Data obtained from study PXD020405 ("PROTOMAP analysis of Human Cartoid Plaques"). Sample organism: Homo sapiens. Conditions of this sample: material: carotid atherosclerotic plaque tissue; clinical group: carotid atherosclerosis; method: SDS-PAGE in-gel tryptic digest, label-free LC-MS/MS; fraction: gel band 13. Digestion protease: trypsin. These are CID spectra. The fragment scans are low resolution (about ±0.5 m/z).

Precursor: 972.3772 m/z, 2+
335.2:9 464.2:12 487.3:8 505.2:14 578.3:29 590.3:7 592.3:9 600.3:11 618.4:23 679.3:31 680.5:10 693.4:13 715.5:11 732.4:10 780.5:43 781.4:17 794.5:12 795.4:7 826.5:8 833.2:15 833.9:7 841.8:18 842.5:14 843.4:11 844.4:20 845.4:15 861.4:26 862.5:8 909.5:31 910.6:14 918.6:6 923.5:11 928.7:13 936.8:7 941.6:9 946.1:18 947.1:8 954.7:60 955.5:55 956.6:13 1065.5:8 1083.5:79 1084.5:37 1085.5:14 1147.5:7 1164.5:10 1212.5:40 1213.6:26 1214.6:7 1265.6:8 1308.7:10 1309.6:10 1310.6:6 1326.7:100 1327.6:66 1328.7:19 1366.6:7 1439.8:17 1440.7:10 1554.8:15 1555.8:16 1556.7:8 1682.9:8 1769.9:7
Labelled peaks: 335.2 [y2], 464.2 [y3], 578.3 [y4], 679.3 [y5], 780.5 [y6], 909.5 [y7], 1083.5 [y8], 1212.5 [y9], 1326.7 [y10], 1439.8 [y11], 1554.8 [y12], 1682.9 [y13], 505.2 [b4], 618.4 [b5], 732.4 [b6], 861.4 [b7], 1164.5 [b9], 1265.6 [b10], 1366.6 [b11], 1769.9 [b14], 1065.5 [y8-18], 1308.7 [y10-18], 1309.6 [y10-17], 833.2 [y13-18^2+], 487.3 [b4-18], 600.3 [b5-18], 715.5 [b6-17], 844.4 [b7-17], 1147.5 [b9-17], 590.3 [a5], 680.5 [y5 isotope], 781.4 [y6 isotope], 862.5 [b7 isotope], 910.6 [y7 isotope], 1084.5 [y8 isotope], 1213.6 [y9 isotope], 1310.6 [y10-17 isotope], 1327.6 [y10 isotope], 1440.7 [y11 isotope], 1555.8 [y12 isotope]
What it could be:
#1 TC(+57.02)QDINEC(+71.04)ETTNEC(+57.02)R | 0.90
Modifications: carbamidomethylation on C2, propionamide on C8 and carbamidomethylation on C14
Share of listed intensity explained: 70%
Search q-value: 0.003
Organism: Homo sapiens
Neutral mass: 1942.740 Da
Residues whose order the peaks leave open: T1-C2